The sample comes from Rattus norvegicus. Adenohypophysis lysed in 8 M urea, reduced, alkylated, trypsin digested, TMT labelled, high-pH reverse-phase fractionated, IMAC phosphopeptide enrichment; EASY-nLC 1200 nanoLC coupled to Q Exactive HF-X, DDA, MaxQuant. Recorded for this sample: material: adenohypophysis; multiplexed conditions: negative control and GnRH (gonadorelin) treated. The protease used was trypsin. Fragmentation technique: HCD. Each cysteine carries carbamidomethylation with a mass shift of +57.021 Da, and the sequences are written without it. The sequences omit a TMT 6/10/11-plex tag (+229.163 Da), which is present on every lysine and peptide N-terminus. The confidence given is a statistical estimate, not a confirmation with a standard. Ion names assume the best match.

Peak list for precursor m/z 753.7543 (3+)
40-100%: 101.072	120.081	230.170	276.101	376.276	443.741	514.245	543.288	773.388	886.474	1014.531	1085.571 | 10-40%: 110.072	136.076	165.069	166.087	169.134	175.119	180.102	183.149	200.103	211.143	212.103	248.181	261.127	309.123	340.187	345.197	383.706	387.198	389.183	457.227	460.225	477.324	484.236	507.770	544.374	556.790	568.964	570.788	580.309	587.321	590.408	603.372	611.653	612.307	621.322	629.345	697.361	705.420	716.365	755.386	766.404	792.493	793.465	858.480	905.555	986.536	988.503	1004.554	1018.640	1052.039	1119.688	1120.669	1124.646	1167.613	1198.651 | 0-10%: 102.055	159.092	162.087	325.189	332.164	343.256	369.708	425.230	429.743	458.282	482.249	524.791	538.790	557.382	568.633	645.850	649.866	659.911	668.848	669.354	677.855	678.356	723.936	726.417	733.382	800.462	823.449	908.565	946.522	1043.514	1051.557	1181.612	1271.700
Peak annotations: 376.276 = y1 +K, 477.324 = y2 +T, 590.408 = y3 +L, 905.555 = y6 +LSD, 1018.640 = y7 +L, 1119.688 = y8 +T, 345.197 = b1 +N(+0.98), 629.345 = b5, 766.404 = b6 +H, 383.706 = b6^2, 457.227 = b7^2 +M(+15.99), 514.245 = b8^2 +N, 570.788 = b9^2 +I, 677.855 = b11^2 +TL, 612.307 = b10-H2O^2, 668.848 = b11-H2O^2, 110.072 = immonium H, 230.170 = intact tag, 669.354 = b11-H2O^2 13C, 678.356 = b11^2 13C
Peptide matches: {"N(+0.98)GGLGHM(+15.99)NITLLSDLTK": "very strong, 99%"}
Chemical formula: C92[13C]8H169N23[15N]2O31S | Calculated mass: 2258.2346 Da | Intensity explained: 23% | Precursor neutral mass: 2258.241 Da